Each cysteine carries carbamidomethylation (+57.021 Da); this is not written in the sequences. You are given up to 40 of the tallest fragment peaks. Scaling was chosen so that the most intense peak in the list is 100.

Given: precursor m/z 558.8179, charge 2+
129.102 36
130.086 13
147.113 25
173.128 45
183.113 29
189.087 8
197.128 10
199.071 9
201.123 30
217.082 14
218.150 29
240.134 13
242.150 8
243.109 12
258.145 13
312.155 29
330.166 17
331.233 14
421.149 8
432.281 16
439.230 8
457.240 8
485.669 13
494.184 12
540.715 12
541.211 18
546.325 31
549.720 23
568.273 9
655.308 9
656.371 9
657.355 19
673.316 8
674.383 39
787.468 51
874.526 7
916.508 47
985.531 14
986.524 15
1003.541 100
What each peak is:
ion	m/z
y1+	147.113
y2+	218.150
y3+	331.233
y4+	432.281
y5+	546.325
y6+	674.383
y7+	787.468
y8+	916.508
y9+	1003.541
b2+	201.123
b3+	330.166
y1-H2O+	129.102
y1-NH3+	130.086
y6-H2O+	656.371
y6-NH3+	657.355
y9-H2O+	985.531
b2-H2O+	183.113
b3-H2O+	312.155
a2+	173.128
int. SE-CO	189.087
int. SE-H2O	199.071
int. SE	217.082
int. LQ	242.150
int. QN	243.109
int. LQNT	457.240
Proposed peptides:
- ISELQNTIAK (confidence 0.99)
PTMs: none; Chemical formula: C48H85N13O17; Share of listed intensity explained: 79%; Backbone bonds with an ion: 9 of 9; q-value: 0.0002; Organism: Trichoplusia ni; Neutral mass: 1115.621 Da; Residues whose order the peaks leave open: none

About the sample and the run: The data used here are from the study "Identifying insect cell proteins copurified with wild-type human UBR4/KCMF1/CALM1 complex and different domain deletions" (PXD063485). The sample analysed here came from Trichoplusia ni. Conditions of this sample: strain: High Five cells; material: purified recombinant human UBR4/KCMF1/CALM1 complex with copurified insect proteins; extract: HisTrap affinity and size-exclusion purification. Enzymatic digestion was performed using trypsin. Acquired on Orbitrap Exploris 480 with HCD.